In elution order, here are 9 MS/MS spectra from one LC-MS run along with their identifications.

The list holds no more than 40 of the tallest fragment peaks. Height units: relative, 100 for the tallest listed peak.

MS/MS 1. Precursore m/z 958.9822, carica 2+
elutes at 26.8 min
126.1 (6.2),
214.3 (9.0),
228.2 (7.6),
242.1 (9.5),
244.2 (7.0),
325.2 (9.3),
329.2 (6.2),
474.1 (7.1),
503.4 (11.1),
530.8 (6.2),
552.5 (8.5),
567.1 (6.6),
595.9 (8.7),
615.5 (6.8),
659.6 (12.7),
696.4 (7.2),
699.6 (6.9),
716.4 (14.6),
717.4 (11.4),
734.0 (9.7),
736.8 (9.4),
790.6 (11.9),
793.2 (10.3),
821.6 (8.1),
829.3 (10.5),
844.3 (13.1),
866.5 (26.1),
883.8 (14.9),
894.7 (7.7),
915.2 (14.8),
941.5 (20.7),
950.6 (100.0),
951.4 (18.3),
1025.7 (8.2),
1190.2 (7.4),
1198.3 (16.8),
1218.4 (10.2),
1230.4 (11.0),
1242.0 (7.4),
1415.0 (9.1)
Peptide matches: {"QLAEEEGTRSVVDENIK": "90%"}
PTMs: none | Molecular formula: C79H133N23O32 | Precursor mass error: +0.6 ppm | Explained intensity: 9% | Order not fixed by the main ion series: Q1-L2, A3-T8, R9-D13, E14-K17
Fragment matches:
a2	214.3
b2	242.1
y4	503.4
y9^2+	530.8
b13	1415.0

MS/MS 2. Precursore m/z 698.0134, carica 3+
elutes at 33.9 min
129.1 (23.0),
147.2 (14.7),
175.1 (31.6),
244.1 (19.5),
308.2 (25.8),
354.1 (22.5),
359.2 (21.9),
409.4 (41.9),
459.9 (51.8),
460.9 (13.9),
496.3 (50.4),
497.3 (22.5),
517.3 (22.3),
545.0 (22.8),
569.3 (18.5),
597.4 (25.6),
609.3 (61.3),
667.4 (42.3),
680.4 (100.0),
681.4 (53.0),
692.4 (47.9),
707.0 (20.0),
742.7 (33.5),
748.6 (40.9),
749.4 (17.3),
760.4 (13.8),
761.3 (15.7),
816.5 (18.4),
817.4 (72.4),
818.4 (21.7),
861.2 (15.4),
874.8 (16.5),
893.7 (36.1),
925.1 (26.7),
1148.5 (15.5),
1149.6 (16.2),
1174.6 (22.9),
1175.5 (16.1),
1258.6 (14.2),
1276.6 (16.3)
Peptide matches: {"SGVTDHYALDDTHALHLAR": "99%"}
PTMs: none | Molecular formula: C90H138N28O30 | Precursor mass error: +2.4 ppm | Explained intensity: 69% | Order not fixed by the main ion series: S1-V3, A8-L9, L17-A18
Fragment matches:
y1	175.1
b3	244.1
y3	359.2
y7^2+	409.4
y8^2+	459.9
y4	496.3
y4 13C	497.3
y9^2+	517.3
y14^3+	545.0
a6	569.3
y5	609.3
y6	680.4
y6 13C	681.4
b13^2+	707.0
b14^2+	742.7
y13^2+	748.6
b7	760.4
y7	817.4
y7 13C	818.4
y15^2+	874.8
y16^2+	925.1
y10	1148.5
b11	1174.6
b11 13C	1175.5

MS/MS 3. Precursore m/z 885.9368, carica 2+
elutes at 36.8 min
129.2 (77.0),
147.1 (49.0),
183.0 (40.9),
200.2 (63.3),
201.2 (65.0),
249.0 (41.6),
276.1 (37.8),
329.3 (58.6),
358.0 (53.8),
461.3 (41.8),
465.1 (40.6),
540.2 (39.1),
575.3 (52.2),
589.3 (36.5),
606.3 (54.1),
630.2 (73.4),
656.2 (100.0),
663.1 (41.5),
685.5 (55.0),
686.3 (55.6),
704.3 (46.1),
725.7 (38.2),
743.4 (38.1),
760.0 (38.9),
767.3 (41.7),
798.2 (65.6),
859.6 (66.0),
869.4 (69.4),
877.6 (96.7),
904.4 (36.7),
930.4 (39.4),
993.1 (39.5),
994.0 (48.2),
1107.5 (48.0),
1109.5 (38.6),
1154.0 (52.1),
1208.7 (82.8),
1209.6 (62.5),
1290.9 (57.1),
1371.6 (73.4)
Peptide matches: {"VTAQYTGFTVQNEANK": "90%"}
PTMs: none | Molecular formula: C77H119N21O27 | Precursor mass error: +0.3 ppm | Explained intensity: 26% | Order not fixed by the main ion series: V1-T2, A3-Q4, G7-Q11, E13-N15
Fragment matches:
y1-H2O	129.2
y1	147.1
b2	201.2
y4	461.3
y5	575.3
y10	1107.5
y11	1208.7
y11 13C	1209.6
y12	1371.6

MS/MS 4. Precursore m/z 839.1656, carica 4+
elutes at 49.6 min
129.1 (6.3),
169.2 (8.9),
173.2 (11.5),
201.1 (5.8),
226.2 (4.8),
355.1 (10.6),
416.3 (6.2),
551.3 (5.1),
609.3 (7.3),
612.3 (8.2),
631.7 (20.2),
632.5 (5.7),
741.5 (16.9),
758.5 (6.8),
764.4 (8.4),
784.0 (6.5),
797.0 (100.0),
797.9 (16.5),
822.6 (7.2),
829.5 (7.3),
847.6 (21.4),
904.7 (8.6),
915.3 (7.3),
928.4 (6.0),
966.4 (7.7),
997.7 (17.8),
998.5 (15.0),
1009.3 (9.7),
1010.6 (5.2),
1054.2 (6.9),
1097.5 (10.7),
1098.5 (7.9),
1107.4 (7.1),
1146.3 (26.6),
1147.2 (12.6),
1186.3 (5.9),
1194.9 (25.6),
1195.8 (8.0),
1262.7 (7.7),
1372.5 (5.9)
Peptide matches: {"SLSQPVPAGEPPSLGENPDGLSQEQLEHRER": "90%"}
PTMs: none | Molecular formula: C141H225N43O52 | Precursor mass error: +1.5 ppm | Explained intensity: 57% | Order not fixed by the main ion series: S1-L2, S3-Q4, P5-V6, P7-E10, G15-E16, P18-D19, G20-R31
Fragment matches:
a2	173.2
b2	201.1
b4	416.3
b6	612.3
y12^2+	741.5
y20^3+	764.4
y21^3+	797.0
y14^2+	847.6
y15^2+	904.7
b10	966.4
y17^2+	997.7
y18^2+	1054.2
y19^2+	1097.5
y20^2+	1146.3
y21^2+	1194.9

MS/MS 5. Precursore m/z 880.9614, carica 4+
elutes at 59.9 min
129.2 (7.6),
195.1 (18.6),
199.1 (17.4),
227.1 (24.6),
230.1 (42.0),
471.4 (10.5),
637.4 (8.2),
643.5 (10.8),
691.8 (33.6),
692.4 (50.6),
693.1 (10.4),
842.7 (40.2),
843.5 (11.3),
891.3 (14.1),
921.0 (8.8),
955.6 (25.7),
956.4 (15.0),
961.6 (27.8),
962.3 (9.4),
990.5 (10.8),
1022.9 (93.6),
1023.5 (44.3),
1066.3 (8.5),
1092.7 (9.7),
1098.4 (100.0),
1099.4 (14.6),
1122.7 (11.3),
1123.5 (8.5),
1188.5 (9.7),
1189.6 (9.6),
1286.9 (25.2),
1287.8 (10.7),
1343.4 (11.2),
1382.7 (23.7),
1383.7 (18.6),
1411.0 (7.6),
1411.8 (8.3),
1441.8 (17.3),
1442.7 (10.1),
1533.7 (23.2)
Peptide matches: {"TQPEPSPVLSQLSQRPQHQPPPGLESFSPQVK": "90%"}
PTMs: none | Molecular formula: C156H246N44O49 | Precursor mass error: +1.6 ppm | Explained intensity: 56% | Order not fixed by the main ion series: T1-Q2, P3-E4, P7-V8, S10-L12, S13-Q19, P22-S28, P29-Q30, V31-K32
Fragment matches:
y1-H2O	129.2
b2	230.1
y4	471.4
y12^2+	643.5
y13^2+	691.8
y26^3+	961.6
y27^3+	990.5
y28^3+	1022.9
b30^3+	1092.7
y30^3+	1098.4
y20^2+	1122.7
y11	1188.5
y23^2+	1286.9
y24^2+	1343.4
y13	1382.7
y13 13C	1383.7
y26^2+	1441.8
y28^2+	1533.7

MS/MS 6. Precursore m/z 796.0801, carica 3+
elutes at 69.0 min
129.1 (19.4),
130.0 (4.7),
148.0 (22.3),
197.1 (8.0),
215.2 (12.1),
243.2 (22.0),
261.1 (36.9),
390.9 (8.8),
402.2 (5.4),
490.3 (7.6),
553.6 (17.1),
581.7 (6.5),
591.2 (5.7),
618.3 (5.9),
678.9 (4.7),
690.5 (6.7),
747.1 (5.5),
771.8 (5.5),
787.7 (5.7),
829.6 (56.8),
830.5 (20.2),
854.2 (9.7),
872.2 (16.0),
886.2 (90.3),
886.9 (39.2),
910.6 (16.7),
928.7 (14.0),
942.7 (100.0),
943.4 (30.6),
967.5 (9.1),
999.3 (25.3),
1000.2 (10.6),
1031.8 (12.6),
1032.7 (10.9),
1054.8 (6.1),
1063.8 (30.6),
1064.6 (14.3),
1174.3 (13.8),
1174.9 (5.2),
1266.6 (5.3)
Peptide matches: {"KVYVKPDM[Oxidation]HLEGEDLLLEIE": "99%"}
PTMs: oxidation on M8 | Molecular formula: C107H172N24O35S | Precursor mass error: +2.0 ppm | Explained intensity: 58% | Order not fixed by the main ion series: K1-V4, P6-E11, G12-E13
Fragment matches:
y1	148.0
y2-H2O	243.2
y2	261.1
b4	490.3
b14^3+	553.6
b15^3+	591.2
b5	618.3
b11^2+	678.9
b13^2+	771.8
b14^2+	829.6
b15^2+	886.2
b16^2+	942.7
b17^2+	999.3
b18^2+	1063.8

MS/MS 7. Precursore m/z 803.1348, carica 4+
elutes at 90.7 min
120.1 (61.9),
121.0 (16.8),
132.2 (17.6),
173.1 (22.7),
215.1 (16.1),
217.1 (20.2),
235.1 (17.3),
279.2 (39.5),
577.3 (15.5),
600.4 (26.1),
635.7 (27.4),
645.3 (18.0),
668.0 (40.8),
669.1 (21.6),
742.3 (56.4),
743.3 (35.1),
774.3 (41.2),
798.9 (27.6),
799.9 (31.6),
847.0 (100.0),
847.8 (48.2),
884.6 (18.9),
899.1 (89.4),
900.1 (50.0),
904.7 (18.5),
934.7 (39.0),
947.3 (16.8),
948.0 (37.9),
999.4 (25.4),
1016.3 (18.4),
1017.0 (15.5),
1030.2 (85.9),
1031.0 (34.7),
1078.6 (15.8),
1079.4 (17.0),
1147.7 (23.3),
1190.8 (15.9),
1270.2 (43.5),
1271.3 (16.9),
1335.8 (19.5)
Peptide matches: {"FDPFGPIGSGRPRPDPDHLPPPGYDDMFL": "90%"}
PTMs: none | Molecular formula: C148H209N37O42S | Precursor mass error: +0.8 ppm | Explained intensity: 23% | Order not fixed by the main ion series: F1-I7, G8-L19, P21-M27
Fragment matches:
F immonium	120.1
y1	132.2
a2	235.1
y2	279.2
b7	774.3
y16-H2O^2+ or b17^2+	904.7
b19^2+	1030.2
b20^2+	1078.6

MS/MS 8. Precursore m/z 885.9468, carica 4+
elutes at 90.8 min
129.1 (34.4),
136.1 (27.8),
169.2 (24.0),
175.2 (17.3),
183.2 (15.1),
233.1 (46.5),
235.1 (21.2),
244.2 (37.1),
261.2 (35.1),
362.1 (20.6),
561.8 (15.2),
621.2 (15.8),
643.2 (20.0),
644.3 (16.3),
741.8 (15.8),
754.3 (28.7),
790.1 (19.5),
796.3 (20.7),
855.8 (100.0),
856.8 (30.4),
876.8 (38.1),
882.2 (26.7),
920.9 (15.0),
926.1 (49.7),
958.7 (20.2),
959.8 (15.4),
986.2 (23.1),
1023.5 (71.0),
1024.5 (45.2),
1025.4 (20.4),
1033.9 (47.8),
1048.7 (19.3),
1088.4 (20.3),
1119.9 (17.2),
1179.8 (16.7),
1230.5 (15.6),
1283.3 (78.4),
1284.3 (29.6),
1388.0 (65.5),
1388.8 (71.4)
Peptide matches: {"M[Oxidation]ITAAYVPLPTYHSLFPDSMTSTQPLFPSRR": "90%"}
PTMs: oxidation on M1 | Molecular formula: C161H246N40O46S2 | Precursor mass error: -0.0 ppm | Explained intensity: 44% | Order not fixed by the main ion series: M1-I2, A4-V7, P8-L9, P10-T11, Y12-H13, S14-D18, S19-R30
Fragment matches:
Y immonium	136.1
y1	175.2
a2	233.1
b2	261.2
b3	362.1
y13^2+	754.3
y20^3+	790.1
y22^3+	855.8
y24^3+	926.1
y18^2+	1033.9
y29-H2O^3+	1088.4
y22^2+	1283.3
y24^2+	1388.0

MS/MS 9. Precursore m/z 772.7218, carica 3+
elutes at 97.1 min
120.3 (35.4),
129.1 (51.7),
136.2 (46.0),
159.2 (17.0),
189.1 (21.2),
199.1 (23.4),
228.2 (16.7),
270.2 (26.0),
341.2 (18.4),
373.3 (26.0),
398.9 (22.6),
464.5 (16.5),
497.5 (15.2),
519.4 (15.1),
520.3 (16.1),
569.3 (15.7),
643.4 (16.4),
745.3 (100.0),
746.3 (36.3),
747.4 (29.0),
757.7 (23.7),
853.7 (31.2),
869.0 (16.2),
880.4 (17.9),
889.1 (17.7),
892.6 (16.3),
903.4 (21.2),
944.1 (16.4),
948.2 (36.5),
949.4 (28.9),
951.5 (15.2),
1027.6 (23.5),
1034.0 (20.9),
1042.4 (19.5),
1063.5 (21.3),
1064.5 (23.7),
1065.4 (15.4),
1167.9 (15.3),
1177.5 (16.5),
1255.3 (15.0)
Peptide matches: {"TSVYNYEAVILNGFPESGLSR": "90%"}
PTMs: none | Molecular formula: C104H158N26O34 | Precursor mass error: +0.1 ppm | Explained intensity: 34% | Order not fixed by the main ion series: T1-S2, V3-L11, G13-F14, P15-R21
Fragment matches:
Y immonium	136.2
b2	189.1
b3-H2O	270.2
y7^2+	373.3
y7	745.3
y7 13C	746.3
y9	949.4
y10	1063.5
y19^2+	1064.5

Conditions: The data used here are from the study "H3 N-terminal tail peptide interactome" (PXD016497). Source organism: Xenopus laevis. Recorded for this sample: material: egg extract; extract: biotinylated H3.3 N-terminal tail peptide pull-down, streptavidin beads. Protease: trypsin. For these measurements the instrument was Orbitrap Fusion and fragmentation was done by HCD. Fragment masses are of low resolution, good to about 0.5 m/z.